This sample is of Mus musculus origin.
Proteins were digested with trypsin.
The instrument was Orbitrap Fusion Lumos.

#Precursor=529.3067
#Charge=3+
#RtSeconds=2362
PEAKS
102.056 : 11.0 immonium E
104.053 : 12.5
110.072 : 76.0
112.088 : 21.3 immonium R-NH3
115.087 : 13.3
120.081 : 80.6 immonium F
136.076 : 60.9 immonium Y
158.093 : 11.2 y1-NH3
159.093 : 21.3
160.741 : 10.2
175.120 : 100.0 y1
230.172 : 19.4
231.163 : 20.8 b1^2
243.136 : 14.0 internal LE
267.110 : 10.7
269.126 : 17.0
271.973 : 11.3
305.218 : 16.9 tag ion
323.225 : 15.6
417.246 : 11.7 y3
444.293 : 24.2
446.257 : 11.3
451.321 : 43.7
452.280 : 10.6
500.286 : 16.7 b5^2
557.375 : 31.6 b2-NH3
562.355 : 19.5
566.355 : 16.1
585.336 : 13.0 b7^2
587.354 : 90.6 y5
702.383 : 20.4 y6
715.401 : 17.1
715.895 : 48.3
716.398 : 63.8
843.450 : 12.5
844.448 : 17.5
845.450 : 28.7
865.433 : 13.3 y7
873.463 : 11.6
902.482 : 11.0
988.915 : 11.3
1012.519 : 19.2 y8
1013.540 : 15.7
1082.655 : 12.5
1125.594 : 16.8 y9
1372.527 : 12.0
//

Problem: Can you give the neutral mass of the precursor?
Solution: The neutral mass is 1584.898 Da, from (m/z − 1.00728) × 3.

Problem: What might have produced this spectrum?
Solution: [+304.2071]-RIFYDGILER, probability 99%

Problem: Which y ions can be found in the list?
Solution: y1, y3, y5, y6, y7, y8 and y9.